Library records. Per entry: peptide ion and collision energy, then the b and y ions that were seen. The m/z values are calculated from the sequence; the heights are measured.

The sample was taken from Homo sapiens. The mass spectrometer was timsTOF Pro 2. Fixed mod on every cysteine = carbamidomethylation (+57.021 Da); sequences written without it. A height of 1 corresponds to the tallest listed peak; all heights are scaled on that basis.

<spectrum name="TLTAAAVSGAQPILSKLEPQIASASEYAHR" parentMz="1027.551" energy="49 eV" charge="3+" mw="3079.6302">
<masses>316.187 458.261 529.298 552.775 628.366 665.331 675.321 715.398 755.435 772.420 833.390 876.499 893.958 920.422 971.516 991.459 1055.568 1104.543 1119.598 1183.627 1227.143 1276.677 1294.737 1312.196 1329.655 1347.714 1349.719 1383.233 1433.756</masses>
<heights>0.431 0.623 0.438 1.000 0.354 0.762 0.477 0.085 0.492 0.762 0.600 0.516 0.469 0.354 0.077 0.354 0.523 0.300 0.362 0.577 0.854 0.369 0.731 0.723 0.323 0.546 0.554 0.385 0.169</heights>
<annotation>"b(3)+" "b(5)+" "b(6)+" "y(10)++" "b(7)+" "y(12)++" "y(5)+" "b(8)+" "b(16)++" "b(9)+" "y(7)+" "b(18)++" "y(16)++" "y(8)+" "b(11)+" "y(9)+" "y(19)++" "y(10)+" "y(20)++" "y(22)++" "y(23)++" "y(24)++" "b(14)+" "y(25)++" "y(12)+" "y(26)++" "b(27)++" "y(27)++" "y(28)++"</annotation>
</spectrum>

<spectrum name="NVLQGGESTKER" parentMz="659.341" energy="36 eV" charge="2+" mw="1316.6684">
<masses>432.257 455.261 512.283 533.304 620.336 698.347 806.400 863.422 991.480 1104.564</masses>
<heights>0.862 1.000 0.115 0.598 0.517 0.448 0.701 0.655 0.701 0.575</heights>
<annotation>"y(3)+" "b(4)+" "b(5)+" "y(4)+" "y(5)+" "b(7)+" "y(7)+" "y(8)+" "y(9)+" "y(10)+"</annotation>
</spectrum>

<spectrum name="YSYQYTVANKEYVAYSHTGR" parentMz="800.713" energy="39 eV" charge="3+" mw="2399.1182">
<masses>232.140 235.627 251.103 333.188 360.675 396.193 414.166 445.728 470.247 527.259 542.225 557.279 591.781 655.828 674.314 705.288 712.849 720.342 748.368 755.846 791.379 797.902 805.380 806.336 840.899 848.426 890.448 905.404 922.430 929.958 993.987 1053.511 1075.519 1119.035 1182.554 1310.649 1347.622 1424.692 1495.729 1510.685 1680.790</masses>
<heights>0.299 0.591 0.120 0.307 0.398 0.274 0.223 0.336 0.310 0.288 0.336 0.234 0.296 0.339 0.376 0.168 0.369 0.420 0.336 0.080 0.989 0.777 0.412 0.201 0.332 0.423 0.255 0.226 0.434 1.000 0.471 0.310 0.621 0.266 0.201 0.259 0.128 0.131 0.036 0.036 0.164</heights>
<annotation>"y(2)+" "y(4)++" "b(2)+" "y(3)+" "y(6)++" "y(7)++" "b(3)+" "y(8)++" "y(4)+" "y(9)++" "b(4)+" "y(5)+" "y(10)++" "y(11)++" "b(11)++" "b(5)+" "y(12)++" "y(6)+" "y(13)++" "b(12)++" "y(7)+" "y(14)++" "b(13)++" "b(6)+" "b(14)++" "y(15)++" "y(8)+" "b(7)+" "b(15)++" "y(16)++" "y(17)++" "y(9)+" "y(18)++" "y(19)++" "y(10)+" "y(11)+" "b(11)+" "y(12)+" "y(13)+" "b(12)+" "b(14)+"</annotation>
</spectrum>

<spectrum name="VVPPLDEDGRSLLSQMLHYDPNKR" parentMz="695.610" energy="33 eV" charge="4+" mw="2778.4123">
<masses>514.310 521.775 587.295 629.337 751.383 792.400 929.459 1042.543 1080.037</masses>
<heights>1.000 0.568 0.763 0.365 0.576 0.525 0.381 0.161 0.441</heights>
<annotation>"y(4)+" "y(8)++" "y(9)++" "y(5)+" "y(12)++" "y(6)+" "y(7)+" "y(8)+" "y(18)++"</annotation>
</spectrum>

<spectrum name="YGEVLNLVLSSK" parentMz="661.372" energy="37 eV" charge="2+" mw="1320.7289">
<masses>321.177 350.135 434.261 449.203 533.329 562.287 646.413 760.456 873.540 888.483 972.609 1101.651 1158.673</masses>
<heights>0.465 0.939 0.838 0.849 0.677 0.404 0.596 1.000 0.879 0.485 0.667 0.101 0.434</heights>
<annotation>"y(3)+" "b(3)+" "y(4)+" "b(4)+" "y(5)+" "b(5)+" "y(6)+" "y(7)+" "y(8)+" "b(8)+" "y(9)+" "y(10)+" "y(11)+"</annotation>
</spectrum>

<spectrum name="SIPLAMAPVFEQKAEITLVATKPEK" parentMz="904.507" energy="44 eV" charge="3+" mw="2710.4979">
<masses>298.176 373.208 411.260 482.297 493.798 602.351 613.338 673.388 684.375 706.884 772.456 885.540 916.512 986.588 1014.572 1050.091 1099.672 1115.611 1151.130 1207.672 1256.198 1299.752 1555.905</masses>
<heights>0.138 0.291 0.231 0.276 0.343 0.220 0.187 0.369 0.071 0.325 0.101 0.149 0.325 0.075 1.000 0.246 0.149 0.306 0.269 0.377 0.504 0.220 0.239</heights>
<annotation>"b(3)+" "y(3)+" "b(4)+" "b(5)+" "y(9)++" "y(5)+" "b(6)+" "y(6)+" "b(7)+" "b(13)++" "y(7)+" "y(8)+" "y(16)++" "y(9)+" "y(18)++" "y(19)++" "y(10)+" "y(20)++" "y(21)++" "y(22)++" "y(23)++" "y(12)+" "y(14)+"</annotation>
</spectrum>

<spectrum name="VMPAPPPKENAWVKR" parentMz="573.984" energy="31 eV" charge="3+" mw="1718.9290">
<masses>303.214 399.206 515.793 564.320 588.362 593.312 612.846 659.399 661.372 696.891 709.368 745.417 773.442 810.938 902.484 1030.579 1061.545 1127.632 1224.685 1321.738</masses>
<heights>0.242 0.260 0.135 0.480 0.311 0.385 0.436 0.403 1.000 0.212 0.117 0.344 0.172 0.095 0.194 0.216 0.187 0.264 0.205 0.245</heights>
<annotation>"y(2)+" "b(4)+" "y(8)++" "y(9)++" "y(4)+" "b(6)+" "y(10)++" "y(5)+" "y(11)++" "y(12)++" "b(13)++" "y(13)++" "y(6)+" "y(14)++" "y(7)+" "y(8)+" "b(10)+" "y(9)+" "y(10)+" "y(11)+"</annotation>
</spectrum>

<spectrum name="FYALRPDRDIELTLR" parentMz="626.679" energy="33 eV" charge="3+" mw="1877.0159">
<masses>288.203 382.176 508.298 510.275 567.788 614.338 651.361 744.461 745.394 795.917 852.459 863.441 1134.569</masses>
<heights>0.629 0.565 0.611 0.611 0.907 0.648 0.546 0.629 0.306 1.000 0.611 0.694 0.472</heights>
<annotation>"y(2)+" "b(3)+" "y(8)++" "b(8)++" "b(9)++" "y(10)++" "b(5)+" "y(6)+" "b(12)++" "b(13)++" "b(14)++" "b(7)+" "b(9)+"</annotation>
</spectrum>

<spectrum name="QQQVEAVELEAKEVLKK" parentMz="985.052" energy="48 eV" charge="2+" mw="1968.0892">
<masses>257.124 484.251 684.331 783.400 815.535 912.442 1057.662 1154.569 1285.773</masses>
<heights>1.000 0.404 0.421 0.482 0.702 0.430 0.509 0.518 0.447</heights>
<annotation>"b(2)+" "b(4)+" "b(6)+" "b(7)+" "y(7)+" "b(8)+" "y(9)+" "b(10)+" "y(11)+"</annotation>
</spectrum>

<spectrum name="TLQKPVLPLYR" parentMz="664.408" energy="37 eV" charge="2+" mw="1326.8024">
<masses>215.139 338.182 343.198 548.319 661.403 667.414 760.472 780.498 857.524 985.619 1113.678</masses>
<heights>0.750 0.320 1.000 0.524 0.348 0.291 0.188 0.250 0.328 0.246 0.295</heights>
<annotation>"b(2)+" "y(2)+" "b(3)+" "y(4)+" "y(5)+" "b(6)+" "y(6)+" "b(7)+" "y(7)+" "y(8)+" "y(9)+"</annotation>
</spectrum>